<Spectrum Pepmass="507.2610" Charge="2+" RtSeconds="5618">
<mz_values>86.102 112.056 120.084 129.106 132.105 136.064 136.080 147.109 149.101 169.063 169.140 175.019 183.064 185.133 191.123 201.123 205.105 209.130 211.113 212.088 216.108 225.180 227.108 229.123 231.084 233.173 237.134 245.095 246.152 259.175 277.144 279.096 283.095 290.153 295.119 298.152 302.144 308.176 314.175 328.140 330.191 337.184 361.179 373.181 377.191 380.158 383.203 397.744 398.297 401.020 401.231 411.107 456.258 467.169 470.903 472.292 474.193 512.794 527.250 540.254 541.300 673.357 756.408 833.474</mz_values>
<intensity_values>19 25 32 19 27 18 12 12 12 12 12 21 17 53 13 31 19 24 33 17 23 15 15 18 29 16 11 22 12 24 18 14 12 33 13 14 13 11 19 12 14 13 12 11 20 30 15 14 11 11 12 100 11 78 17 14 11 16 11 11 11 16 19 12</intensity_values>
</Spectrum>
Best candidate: FGATYDLNL
Confidence: very likely
Chemical formula: C47H68N10O15; Monoisotopic mass: 1012.4866 Da; Share of listed intensity explained: 14%; Bonds covered: 5 of 8; Measured neutral mass: 1012.507 Da; Order not shown by the fragments: F1-G2, A3-T4, D6-L7
Peaks accounted for: 120.084 is F immonium, 132.105 is y1, 377.191 is b4, 205.105 is b2, 86.102 is L/I immonium, 229.123 is y2-NH3, 136.080 is Y immonium, 246.152 is y2, 456.258 is y4-H2O, 540.254 is b5

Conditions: The study catalogues the global proteome of the saprophytic spirochete Leptospira biflexa serovar Patoc strain Patoc 1 (Paris). It compares the proteome with that of pathogenic Leptospira interrogans by orthology analysis. The runs are gel sections of SDS-PAGE lanes of L. biflexa protein samples. Peptides were produced with trypsin as the protease. Analysis was carried out on Q Exactive.